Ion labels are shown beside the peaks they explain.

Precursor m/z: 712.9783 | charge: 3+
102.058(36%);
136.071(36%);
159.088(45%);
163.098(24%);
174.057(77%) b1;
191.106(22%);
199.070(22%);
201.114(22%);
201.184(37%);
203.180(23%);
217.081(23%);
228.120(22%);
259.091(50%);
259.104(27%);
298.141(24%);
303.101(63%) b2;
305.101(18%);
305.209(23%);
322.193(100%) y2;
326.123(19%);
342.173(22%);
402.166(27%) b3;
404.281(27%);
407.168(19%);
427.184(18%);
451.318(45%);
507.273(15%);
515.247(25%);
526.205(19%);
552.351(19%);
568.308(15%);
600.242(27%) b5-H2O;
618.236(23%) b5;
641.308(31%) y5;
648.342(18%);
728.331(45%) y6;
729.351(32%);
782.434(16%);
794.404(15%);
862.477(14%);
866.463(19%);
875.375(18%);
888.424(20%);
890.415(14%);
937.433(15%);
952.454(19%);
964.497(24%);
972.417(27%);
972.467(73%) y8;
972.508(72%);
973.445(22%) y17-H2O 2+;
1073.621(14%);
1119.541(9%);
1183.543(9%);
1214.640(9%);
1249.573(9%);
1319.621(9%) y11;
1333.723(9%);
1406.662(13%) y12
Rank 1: (+42.01)-MEVDTLSAFEPFSFGDFR [secure, 99%]
Mods: acetylation on the N-terminus
Chemical formula: C98H137N21O31S
Calculated mass: 2135.9510 Da
Share of listed intensity explained: 32%
Bond coverage: 10 of 17
Measured neutral mass: 2135.913 Da

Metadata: The sample was prepared from Arachis hypogaea. Experimental condition: run type: fraction series; material: shell; extract: high-pH reversed-phase peptide fraction; itraq channels: mixed treatment conditions. The protease here was trypsin. Spectra from TripleTOF 5600.